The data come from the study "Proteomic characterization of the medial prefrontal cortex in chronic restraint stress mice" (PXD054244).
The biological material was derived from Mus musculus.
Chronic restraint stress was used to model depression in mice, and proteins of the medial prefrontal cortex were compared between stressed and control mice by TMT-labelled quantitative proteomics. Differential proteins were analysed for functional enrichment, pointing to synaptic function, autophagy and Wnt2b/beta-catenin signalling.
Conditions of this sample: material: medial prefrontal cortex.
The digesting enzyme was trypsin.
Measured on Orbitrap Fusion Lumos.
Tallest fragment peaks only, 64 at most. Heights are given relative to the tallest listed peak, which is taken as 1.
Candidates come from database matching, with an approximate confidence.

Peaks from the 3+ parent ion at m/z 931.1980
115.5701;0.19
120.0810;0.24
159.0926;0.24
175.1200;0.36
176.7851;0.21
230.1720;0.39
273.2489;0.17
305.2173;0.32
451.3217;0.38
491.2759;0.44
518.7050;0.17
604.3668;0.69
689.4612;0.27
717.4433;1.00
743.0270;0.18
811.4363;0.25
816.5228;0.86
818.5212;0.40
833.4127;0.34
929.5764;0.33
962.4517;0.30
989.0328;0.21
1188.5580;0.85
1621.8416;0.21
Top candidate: (tmtpro)-GELLVIIEK(tmtpro)PEEQWWSAR
Chance of being right: 90%
Monoisotopic mass: 2790.5565 Da
Precursor error: +5.6 ppm
From protein: Crk-like protein (Crkl, P47941)
Location: 147-164
Protein's organism: Mus musculus
Fragment matches:
159.0926	Imm-W
175.1200	y1
305.2173	tag ion
491.2759	b2
604.3668	b3
689.4612	a4
717.4433	b4
816.5228	b5
833.4127	y6
962.4517	y7
1188.5580	y9